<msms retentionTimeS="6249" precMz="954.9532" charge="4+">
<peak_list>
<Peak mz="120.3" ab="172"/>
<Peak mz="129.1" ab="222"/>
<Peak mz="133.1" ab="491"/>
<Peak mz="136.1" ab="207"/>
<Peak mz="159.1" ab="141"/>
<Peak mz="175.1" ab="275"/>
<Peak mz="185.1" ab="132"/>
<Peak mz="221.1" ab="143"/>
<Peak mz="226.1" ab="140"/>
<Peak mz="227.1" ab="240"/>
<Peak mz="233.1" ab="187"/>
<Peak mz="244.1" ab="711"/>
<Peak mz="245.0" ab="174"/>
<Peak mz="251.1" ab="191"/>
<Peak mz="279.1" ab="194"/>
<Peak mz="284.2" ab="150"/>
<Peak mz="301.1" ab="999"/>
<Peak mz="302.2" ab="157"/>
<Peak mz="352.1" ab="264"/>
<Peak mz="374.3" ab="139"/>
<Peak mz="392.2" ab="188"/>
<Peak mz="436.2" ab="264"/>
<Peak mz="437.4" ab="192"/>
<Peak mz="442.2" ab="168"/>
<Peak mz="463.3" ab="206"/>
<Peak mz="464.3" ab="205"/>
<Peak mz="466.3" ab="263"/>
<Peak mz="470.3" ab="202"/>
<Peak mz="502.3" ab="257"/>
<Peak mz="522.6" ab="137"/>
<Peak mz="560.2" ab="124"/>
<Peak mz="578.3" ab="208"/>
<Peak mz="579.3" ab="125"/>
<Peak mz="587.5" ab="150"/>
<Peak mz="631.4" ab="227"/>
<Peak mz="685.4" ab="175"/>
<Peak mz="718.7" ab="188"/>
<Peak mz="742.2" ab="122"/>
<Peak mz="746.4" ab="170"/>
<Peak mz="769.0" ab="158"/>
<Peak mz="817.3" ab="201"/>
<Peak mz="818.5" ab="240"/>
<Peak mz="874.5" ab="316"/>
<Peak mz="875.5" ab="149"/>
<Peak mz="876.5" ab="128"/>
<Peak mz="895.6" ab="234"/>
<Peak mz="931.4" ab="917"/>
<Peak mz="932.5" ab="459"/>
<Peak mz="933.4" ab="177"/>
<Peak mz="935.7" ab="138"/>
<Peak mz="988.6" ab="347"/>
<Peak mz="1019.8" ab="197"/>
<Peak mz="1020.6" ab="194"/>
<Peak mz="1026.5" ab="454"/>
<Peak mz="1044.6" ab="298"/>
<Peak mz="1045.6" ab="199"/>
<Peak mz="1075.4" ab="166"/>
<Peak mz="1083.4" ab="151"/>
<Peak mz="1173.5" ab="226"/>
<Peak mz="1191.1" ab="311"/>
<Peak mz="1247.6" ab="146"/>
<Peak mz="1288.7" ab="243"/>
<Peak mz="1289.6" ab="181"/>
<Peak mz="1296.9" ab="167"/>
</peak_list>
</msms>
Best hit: DQGYMFITGPDVIKDVTGEDVTFDELGGADEQAKR
Conf.: 99%
Not ruled out: none
Mods: none
Formula: C165H254N42O60S
Calculated monoisotopic mass: 3815.7836 Da
Precursor mass error: +0.0 ppm
Share of listed intensity explained: 55%
Protein's organism: Mycolicibacterium smegmatis
What each peak is:
ion	m/z
y(1)	175.1
y(3)	374.3
y(4)	502.3
y(5)	631.4
y(6)	746.4
y(7)	817.3
y(8)	874.5
y(9)	931.4
y(9)^2	466.3
y(10)	1044.6
y(11)	1173.5
y(11)^2	587.5
y(12)	1288.7
y(14)^2	769.0
y(15)^2	818.5
y(24)^2	1296.9
y(26)^3	935.7
y(28)^3	988.6
b(2)	244.1
b(3)	301.1
b(6)	742.2
b(2)-18	226.1
b(2)-17	227.1
a(4)	436.2
Imm-Y	136.1
y(8) iso1	875.5
y(9) iso1	932.5
y(10) iso1	1045.6
y(12) iso1	1289.6

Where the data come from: Species of origin: Mycolicibacterium smegmatis. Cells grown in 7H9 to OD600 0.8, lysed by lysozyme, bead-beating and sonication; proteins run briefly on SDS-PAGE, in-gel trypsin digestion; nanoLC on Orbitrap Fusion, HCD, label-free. The sample: material: whole cells; medium: Middlebrook 7H9; time: mid-exponential phase (OD600 0.8); genotype: wild type. Protease for the digest: trypsin. The mass spectrometer was Orbitrap Fusion. Expect fragment mass errors of up to 0.5 m/z.